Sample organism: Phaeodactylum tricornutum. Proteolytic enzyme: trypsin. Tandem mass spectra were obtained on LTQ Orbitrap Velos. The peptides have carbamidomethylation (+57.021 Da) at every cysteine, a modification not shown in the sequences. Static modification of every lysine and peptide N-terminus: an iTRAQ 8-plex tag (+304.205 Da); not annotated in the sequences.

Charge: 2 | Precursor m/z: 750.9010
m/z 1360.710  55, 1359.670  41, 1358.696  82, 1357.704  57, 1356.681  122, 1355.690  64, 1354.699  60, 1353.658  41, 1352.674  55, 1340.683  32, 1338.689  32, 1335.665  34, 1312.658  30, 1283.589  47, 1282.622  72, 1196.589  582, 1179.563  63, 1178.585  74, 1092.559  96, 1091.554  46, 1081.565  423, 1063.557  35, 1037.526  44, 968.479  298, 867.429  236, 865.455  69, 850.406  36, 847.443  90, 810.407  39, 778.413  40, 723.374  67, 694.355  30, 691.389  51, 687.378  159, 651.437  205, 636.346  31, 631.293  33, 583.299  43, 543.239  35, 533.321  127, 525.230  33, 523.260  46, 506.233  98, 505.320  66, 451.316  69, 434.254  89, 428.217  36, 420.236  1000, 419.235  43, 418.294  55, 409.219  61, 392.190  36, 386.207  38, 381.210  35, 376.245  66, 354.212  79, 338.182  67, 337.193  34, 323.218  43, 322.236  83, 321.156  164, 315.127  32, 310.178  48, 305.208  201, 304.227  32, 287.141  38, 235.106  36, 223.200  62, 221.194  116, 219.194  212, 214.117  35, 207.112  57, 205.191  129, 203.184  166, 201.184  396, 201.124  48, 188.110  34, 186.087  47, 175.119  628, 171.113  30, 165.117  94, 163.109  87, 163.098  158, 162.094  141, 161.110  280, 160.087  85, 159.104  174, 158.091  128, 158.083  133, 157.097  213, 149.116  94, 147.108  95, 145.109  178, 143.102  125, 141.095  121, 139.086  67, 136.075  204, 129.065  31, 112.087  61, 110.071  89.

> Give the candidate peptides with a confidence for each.
DITGSSLNAYR
Chance of being right: 0.99

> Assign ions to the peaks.
112.09 -> immonium R-NH3 | 136.08 -> immonium Y | 158.09 -> y1-NH3 | 175.12 -> y1 | 321.16 -> y2-NH3 | 338.18 -> y2 | 392.19 -> y3-NH3 | 409.22 -> y3 | 420.24 -> b1 | 505.32 -> a2 | 506.23 -> y4-NH3 | 523.26 -> y4 | 533.32 -> b2 | 636.35 -> y5 | 691.39 -> b4 | 723.37 -> y6 | 778.41 -> b5 | 810.41 -> y7 | 847.44 -> b6-H2O | 850.41 -> y8-NH3 | 865.46 -> b6 | 867.43 -> y8 | 968.48 -> y9 | 1063.56 -> y10-H2O | 1081.57 -> y10

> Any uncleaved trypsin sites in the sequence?
There are none.

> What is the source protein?
TOG domain-containing protein (PHATRDRAFT_49748, B7GBS0), residues 67 to 77.

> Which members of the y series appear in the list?
y1, y2, y3, y4, y5, y6, y7, y8, y9 and y10.